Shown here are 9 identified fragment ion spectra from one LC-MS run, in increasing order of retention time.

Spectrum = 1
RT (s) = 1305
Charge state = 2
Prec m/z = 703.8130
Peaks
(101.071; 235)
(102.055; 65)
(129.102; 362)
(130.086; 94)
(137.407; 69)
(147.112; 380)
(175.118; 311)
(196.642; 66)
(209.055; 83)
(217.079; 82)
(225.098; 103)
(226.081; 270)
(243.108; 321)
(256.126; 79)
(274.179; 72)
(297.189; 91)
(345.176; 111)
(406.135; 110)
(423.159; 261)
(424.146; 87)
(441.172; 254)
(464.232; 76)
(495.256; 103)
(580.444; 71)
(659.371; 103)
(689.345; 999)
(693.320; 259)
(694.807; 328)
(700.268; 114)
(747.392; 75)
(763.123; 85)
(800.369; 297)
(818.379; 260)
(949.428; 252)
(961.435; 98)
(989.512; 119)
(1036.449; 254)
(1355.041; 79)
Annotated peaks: 147.11 -> y1 +K; 464.23 -> y4 +ETS; 689.35 -> y6 +PQ; 345.18 -> y6^2; 818.38 -> y7 +E; 949.43 -> y8 +M; 1036.45 -> y9 +S; 243.11 -> b2 +QN; 129.10 -> y1-H2O; 130.09 -> y1-NH3; 800.37 -> y7-H2O; 225.10 -> b2-H2O; 226.08 -> b2-NH3; 441.17 -> b4-NH3; 700.27 -> b6-H2O; 101.07 -> a1; 694.81 -> precursor-H2O^2; 102.06 -> imm E
Candidate sequences:
* QNQSMEPQETSK, 99%
PTMs: none
Precursor error: -2.1 ppm
Protein: Transcription factor SPN1 (SPN1, Q06505)

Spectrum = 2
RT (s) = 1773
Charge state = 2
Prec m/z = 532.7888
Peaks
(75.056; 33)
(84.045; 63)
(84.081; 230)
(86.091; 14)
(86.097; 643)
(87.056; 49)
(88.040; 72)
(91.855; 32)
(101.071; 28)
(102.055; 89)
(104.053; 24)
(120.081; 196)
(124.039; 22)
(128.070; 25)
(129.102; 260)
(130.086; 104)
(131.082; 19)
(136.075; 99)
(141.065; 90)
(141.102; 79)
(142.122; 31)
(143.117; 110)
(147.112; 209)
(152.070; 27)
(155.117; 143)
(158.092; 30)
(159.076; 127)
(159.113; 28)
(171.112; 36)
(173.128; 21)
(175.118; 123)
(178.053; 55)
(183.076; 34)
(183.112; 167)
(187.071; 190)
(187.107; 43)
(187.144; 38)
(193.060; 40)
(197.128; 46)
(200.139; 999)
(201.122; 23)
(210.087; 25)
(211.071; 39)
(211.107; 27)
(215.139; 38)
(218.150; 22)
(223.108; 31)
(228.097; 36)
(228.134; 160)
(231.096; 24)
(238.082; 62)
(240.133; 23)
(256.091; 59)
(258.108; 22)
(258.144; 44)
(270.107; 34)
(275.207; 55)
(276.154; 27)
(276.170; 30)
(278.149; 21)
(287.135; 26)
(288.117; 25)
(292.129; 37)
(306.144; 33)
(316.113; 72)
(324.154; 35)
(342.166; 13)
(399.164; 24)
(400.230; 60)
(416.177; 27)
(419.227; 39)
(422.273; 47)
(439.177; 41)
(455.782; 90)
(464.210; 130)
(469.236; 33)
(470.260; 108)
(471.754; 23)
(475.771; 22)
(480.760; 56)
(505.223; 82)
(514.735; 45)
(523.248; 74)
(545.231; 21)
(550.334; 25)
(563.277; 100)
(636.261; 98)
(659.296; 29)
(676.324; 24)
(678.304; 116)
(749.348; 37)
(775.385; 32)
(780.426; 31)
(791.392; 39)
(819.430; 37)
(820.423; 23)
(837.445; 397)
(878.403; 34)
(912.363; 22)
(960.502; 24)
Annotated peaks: 147.11 -> y1 +K; 275.21 -> y2 +K; 422.27 -> y3 +F; 550.33 -> y4 +Q; 780.43 -> y6 +TE; 837.45 -> y7 +G; 419.23 -> y7^2; 475.77 -> y8^2 +I; 228.13 -> b2 +NI; 129.10 -> y1-H2O; 130.09 -> y1-NH3; 819.43 -> y7-H2O; 820.42 -> y7-NH3; 211.11 -> b2-NH3; 87.06 -> a1; 200.14 -> a2; 270.11 -> int GTE-H2O; 288.12 -> int GTE; 416.18 -> int GTEQ; 84.05 -> imm E-H2O; 84.08 -> imm K-NH3; 86.10 -> imm L/I; 101.07 -> imm Q; 102.06 -> imm E; 120.08 -> imm F
Candidate sequences:
* NIGTEQFKK, 99%
PTMs: none
Precursor error: -3.0 ppm
Protein: Peptidyl-prolyl cis-trans isomerase CPR6 (CPR6, P53691)

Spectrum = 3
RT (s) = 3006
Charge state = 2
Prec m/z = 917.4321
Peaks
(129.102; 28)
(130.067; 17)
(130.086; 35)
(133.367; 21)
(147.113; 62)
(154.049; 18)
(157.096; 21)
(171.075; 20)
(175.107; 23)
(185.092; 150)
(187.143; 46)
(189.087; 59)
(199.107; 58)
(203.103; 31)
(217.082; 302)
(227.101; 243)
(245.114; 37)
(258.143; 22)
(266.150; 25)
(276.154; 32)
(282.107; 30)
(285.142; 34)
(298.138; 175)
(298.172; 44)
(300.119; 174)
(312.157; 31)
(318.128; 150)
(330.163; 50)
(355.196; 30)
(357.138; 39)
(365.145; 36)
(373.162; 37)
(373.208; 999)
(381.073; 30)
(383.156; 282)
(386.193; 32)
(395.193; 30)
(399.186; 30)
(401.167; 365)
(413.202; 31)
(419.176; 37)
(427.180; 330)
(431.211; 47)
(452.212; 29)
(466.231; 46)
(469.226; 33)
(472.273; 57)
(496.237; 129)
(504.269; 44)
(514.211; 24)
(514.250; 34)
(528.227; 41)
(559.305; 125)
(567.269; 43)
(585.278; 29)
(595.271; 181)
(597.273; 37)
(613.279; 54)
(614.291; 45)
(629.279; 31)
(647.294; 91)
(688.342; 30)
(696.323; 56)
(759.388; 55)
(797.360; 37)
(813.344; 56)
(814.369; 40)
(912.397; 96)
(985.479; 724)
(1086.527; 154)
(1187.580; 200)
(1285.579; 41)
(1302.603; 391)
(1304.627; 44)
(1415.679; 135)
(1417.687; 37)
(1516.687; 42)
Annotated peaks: 147.11 -> y1 +K; 276.15 -> y2 +E; 373.21 -> y3 +P; 472.27 -> y4 +V; 559.31 -> y5 +S; 688.34 -> y6 +E; 759.39 -> y7 +A; 985.48 -> y9 +PE; 1086.53 -> y10 +T; 1187.58 -> y11 +T; 1302.60 -> y12 +D; 1415.68 -> y13 +L; 217.08 -> b2 +SE; 318.13 -> b3 +T; 419.18 -> b4 +T; 647.29 -> b6 +LD; 129.10 -> y1-H2O; 130.09 -> y1-NH3; 258.14 -> y2-H2O; 355.20 -> y3-H2O; 585.28 -> y11-H2O^2; 1285.58 -> y12-NH3; 300.12 -> b3-H2O; 401.17 -> b4-H2O; 514.25 -> b5-H2O; 629.28 -> b6-H2O; 189.09 -> a2; 175.11 -> int TT-CO; 185.09 -> int TT-H2O; 199.11 -> int TP; 203.10 -> int TT; 227.10 -> int PE; 298.14 -> int PEA; 312.16 -> int TLD-H2O; 330.16 -> int TLD; 399.19 -> int TPEA; 413.20 -> int ESVP; 427.18 -> int PEAE; 431.21 -> int TTLD; 514.21 -> int PEAES; 613.28 -> int PEAESV
Candidate sequences:
* SETTLDTTPEAESVPEK, 99%
PTMs: none
Precursor error: -1.7 ppm
Protein: Coatomer subunit gamma (SEC21, P32074)

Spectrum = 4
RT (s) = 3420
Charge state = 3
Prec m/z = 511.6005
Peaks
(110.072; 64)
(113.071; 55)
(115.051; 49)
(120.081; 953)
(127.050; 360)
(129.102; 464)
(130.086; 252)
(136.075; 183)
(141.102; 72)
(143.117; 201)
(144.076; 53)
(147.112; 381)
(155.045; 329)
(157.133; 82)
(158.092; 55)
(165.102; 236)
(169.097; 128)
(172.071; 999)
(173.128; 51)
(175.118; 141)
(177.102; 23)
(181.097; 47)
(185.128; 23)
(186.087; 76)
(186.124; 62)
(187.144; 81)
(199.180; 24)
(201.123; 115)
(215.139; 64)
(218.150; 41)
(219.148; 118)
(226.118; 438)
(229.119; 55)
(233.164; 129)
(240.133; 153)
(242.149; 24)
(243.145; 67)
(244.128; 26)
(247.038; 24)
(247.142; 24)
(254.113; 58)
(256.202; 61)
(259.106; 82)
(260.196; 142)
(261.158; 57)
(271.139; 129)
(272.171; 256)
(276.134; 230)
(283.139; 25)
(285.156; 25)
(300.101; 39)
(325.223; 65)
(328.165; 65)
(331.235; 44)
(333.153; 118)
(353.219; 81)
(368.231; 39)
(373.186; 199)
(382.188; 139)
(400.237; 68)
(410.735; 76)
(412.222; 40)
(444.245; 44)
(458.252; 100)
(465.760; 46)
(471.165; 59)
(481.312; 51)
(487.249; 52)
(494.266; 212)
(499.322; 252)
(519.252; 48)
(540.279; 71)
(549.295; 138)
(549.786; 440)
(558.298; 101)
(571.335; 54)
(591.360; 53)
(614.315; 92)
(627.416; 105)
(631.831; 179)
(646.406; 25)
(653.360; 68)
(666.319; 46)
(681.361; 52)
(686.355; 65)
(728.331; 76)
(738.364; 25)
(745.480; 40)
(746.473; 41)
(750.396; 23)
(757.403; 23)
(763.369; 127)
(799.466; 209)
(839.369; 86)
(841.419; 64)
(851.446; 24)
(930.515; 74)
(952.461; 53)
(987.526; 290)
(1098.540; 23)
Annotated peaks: 147.11 -> y1 +K; 260.20 -> y2 +I; 331.24 -> y3 +A; 499.32 -> y5 +PA; 627.42 -> y6 +K; 799.47 -> y8 +GD; 400.24 -> y8^2; 465.76 -> y9^2 +M; 987.53 -> y10 +G; 494.27 -> y10^2; 558.30 -> y11^2 +Q; 631.83 -> y12^2 +F; 681.36 -> y13^2 +V; 172.07 -> b2 +GN; 271.14 -> b3 +V; 129.10 -> y1-H2O; 130.09 -> y1-NH3; 549.30 -> y11-H2O^2; 549.79 -> y11-NH3^2; 155.05 -> b2-NH3; 254.11 -> b3-NH3; 144.08 -> a2; 243.15 -> a3; 141.10 -> int PA-CO; 157.13 -> int AI-CO; 158.09 -> int QG-CO; 169.10 -> int PA; 185.13 -> int AI; 186.09 -> int QG; 219.15 -> int VF-CO; 240.13 -> int PAA; 244.13 -> int DK; 247.14 -> int VF; 276.13 -> int FQ; 333.15 -> int FQG; 353.22 -> int PAAI; 368.23 -> int KPAA; 120.08 -> imm F
Candidate sequences:
* GNVFQGMGDKPAAIK, 99%
PTMs: none
Precursor error: -1.3 ppm
Protein: Alanine--tRNA ligase, mitochondrial (ALA1, P40825)

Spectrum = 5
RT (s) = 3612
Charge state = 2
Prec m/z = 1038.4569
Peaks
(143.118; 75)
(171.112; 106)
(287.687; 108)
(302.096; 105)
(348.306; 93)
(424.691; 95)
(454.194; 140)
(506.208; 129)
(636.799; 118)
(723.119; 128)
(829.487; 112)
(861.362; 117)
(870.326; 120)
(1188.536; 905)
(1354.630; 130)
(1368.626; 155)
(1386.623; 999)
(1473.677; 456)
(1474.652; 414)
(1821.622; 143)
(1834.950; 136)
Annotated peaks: 506.21 -> y4; 1188.54 -> y10; 1386.62 -> y12 +PT; 1473.68 -> y13 +S; 171.11 -> b2 +GL; 1368.63 -> y12-H2O; 454.19 -> b5-H2O; 143.12 -> a2; 302.10 -> int ADD
Candidate sequences:
* GLADDMSPTPSEQQIEDDK, 90%
PTMs: none
Precursor error: -0.4 ppm
Protein: Golgin IMH1 (IMH1, Q06704)

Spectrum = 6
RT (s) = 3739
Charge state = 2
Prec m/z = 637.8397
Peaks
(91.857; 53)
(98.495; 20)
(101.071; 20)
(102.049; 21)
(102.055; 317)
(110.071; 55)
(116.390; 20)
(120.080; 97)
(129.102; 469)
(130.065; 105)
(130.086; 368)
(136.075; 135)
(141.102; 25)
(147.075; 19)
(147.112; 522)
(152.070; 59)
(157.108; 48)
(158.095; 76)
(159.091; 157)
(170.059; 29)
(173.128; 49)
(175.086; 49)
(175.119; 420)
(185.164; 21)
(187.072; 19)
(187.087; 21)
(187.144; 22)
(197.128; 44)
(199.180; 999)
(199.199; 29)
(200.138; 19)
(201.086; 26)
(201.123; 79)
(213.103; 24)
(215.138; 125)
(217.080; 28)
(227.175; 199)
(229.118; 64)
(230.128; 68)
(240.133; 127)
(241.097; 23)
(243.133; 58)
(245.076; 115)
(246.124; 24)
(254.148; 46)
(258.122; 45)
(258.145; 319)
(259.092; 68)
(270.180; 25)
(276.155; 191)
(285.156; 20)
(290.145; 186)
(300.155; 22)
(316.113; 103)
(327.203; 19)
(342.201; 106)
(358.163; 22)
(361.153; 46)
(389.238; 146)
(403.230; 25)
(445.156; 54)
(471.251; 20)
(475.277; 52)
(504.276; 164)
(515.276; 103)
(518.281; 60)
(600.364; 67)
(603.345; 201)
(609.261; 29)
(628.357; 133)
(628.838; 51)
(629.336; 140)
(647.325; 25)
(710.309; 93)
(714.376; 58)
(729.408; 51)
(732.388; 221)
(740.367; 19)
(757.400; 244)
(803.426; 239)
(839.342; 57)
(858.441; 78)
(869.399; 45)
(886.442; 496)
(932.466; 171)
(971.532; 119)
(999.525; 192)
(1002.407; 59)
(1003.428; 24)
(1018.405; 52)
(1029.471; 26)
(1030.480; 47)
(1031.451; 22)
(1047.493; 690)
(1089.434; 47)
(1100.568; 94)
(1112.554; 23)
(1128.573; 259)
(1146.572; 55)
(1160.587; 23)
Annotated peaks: 147.11 -> y1 +K; 276.16 -> y2 +E; 389.24 -> y3 +L; 518.28 -> y4 +E; 647.33 -> y5 +E; 515.28 -> b4; 628.36 -> b5 +I; 757.40 -> b6 +E; 886.44 -> b7 +E; 999.53 -> b8 +L; 1128.57 -> b9 +E; 129.10 -> y1-H2O; 130.09 -> y1-NH3; 258.15 -> y2-H2O; 1100.57 -> y9-H2O; 740.37 -> b6-NH3; 600.36 -> a5; 729.41 -> a6; 971.53 -> a8; 628.84 -> precursor-H2O^2; 102.06 -> imm E
Candidate sequences:
* RINMIEELEK, 99%
PTMs: none
Precursor error: -4.1 ppm
Protein: Lysine--tRNA ligase, cytoplasmic (KRS1, P15180)

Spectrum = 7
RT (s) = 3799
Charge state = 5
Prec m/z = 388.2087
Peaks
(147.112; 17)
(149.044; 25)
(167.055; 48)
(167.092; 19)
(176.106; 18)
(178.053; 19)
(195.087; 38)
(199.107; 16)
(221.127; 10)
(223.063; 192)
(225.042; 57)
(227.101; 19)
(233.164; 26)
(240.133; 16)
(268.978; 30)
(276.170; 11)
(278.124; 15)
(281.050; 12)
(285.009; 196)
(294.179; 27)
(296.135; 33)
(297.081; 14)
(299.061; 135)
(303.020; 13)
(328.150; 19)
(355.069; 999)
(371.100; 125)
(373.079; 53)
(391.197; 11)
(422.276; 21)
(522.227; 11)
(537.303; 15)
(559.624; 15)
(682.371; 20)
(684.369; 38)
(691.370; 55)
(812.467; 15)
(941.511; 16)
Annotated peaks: 147.11 -> y1 +K; 294.18 -> y2 +F; 422.28 -> y3 +K; 537.30 -> y4 +D; 684.37 -> y5 +F; 812.47 -> y6 +K; 941.51 -> y7 +E; 691.37 -> y11^2; 559.62 -> y14^3 +TGH; 276.17 -> y2-H2O; 682.37 -> y11-H2O^2; 233.16 -> a2
Candidate sequences:
* LFTGHPETLEKFDKFK, 90%
PTMs: none
Precursor error: -1.2 ppm
Protein: Myoglobin (MB, P68082)

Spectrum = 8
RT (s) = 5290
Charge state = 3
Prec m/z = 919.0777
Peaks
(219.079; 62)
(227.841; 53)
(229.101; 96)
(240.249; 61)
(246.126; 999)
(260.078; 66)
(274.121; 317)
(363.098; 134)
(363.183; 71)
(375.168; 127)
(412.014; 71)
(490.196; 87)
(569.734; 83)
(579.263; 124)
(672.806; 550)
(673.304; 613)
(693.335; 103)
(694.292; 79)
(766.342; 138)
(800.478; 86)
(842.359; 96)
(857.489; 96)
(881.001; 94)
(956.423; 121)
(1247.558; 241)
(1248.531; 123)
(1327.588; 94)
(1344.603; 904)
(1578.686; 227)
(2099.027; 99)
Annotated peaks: 363.18 -> y3 +TDK; 579.26 -> y5 +SE; 694.29 -> y6 +D; 956.42 -> y8 +VY; 1247.56 -> y11 +PGH; 1344.60 -> y12 +P; 672.81 -> y12^2; 1578.69 -> y14 +SF; 274.12 -> b2 +C[Carbamidomethyl]L; 375.17 -> b3 +T; 490.20 -> b4 +D; 1327.59 -> y12-NH3; 246.13 -> a2; 363.10 -> int C[Carbamidomethyl]DS; 673.30 -> y12^2+i
Candidate sequences:
* C[Carbamidomethyl]LTDVC[Carbamidomethyl]DSIISFPPGHVYDSETDK, 90%
PTMs: carbamidomethylation on C1 and carbamidomethylation on C6
Precursor error: -1.5 ppm
Protein: Asparagine synthetase [glutamine-hydrolyzing] 2 (ASN2, P49090)

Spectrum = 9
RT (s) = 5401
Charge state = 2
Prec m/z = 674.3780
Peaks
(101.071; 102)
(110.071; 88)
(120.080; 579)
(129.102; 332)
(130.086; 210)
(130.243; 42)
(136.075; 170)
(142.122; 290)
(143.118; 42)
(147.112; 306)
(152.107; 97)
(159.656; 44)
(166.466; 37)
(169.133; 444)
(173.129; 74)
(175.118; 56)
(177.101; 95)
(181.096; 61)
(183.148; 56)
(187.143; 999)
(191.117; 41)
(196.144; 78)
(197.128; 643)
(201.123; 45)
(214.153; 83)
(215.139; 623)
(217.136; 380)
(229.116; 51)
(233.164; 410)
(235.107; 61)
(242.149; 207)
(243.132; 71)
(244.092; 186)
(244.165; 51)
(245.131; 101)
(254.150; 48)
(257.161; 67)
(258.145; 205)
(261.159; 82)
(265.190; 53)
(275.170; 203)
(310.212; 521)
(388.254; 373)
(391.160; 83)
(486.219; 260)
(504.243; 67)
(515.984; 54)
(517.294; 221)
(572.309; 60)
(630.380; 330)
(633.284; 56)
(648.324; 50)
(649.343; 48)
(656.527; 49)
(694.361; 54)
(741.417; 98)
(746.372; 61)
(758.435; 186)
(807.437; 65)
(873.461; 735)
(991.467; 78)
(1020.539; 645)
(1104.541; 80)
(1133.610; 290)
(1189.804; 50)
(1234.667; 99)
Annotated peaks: 147.11 -> y1 +K; 275.17 -> y2 +Q; 388.25 -> y3 +L; 517.29 -> y4 +E; 630.38 -> y5 +L; 758.44 -> y6 +Q; 873.46 -> y7 +D; 1020.54 -> y8 +F; 1133.61 -> y9 +L; 1234.67 -> y10 +T; 215.14 -> b2 +LT; 129.10 -> y1-H2O; 130.09 -> y1-NH3; 257.16 -> y2-H2O; 258.15 -> y2-NH3; 741.42 -> y6-NH3; 197.13 -> b2-H2O; 310.21 -> b3-H2O; 572.31 -> b5-H2O; 187.14 -> a2; 214.15 -> int QL-CO; 233.16 -> int LF-CO; 242.15 -> int QL; 243.13 -> int LE; 244.09 -> int DQ; 261.16 -> int LF; 391.16 -> int FDQ; 486.22 -> int DQLE; 504.24 -> int LFDQ; 101.07 -> imm Q; 120.08 -> imm F
Candidate sequences:
* LTLFDQLELQK, 99%
PTMs: none
Precursor error: -2.3 ppm
Protein: MICOS complex subunit MIC19 (MIC19, P43594)

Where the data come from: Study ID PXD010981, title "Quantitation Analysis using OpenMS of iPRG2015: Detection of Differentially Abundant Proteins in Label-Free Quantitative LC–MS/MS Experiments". The origin of the sample is Saccharomyces cerevisiae. Experimental condition: strain: S288c (ATCC 204508); material: tryptic digest of whole cells with spiked-in protein digests; spike-in mixture: sample 1. The peptides come from proteins digested with trypsin. Run on Q Exactive, fragmented with HCD.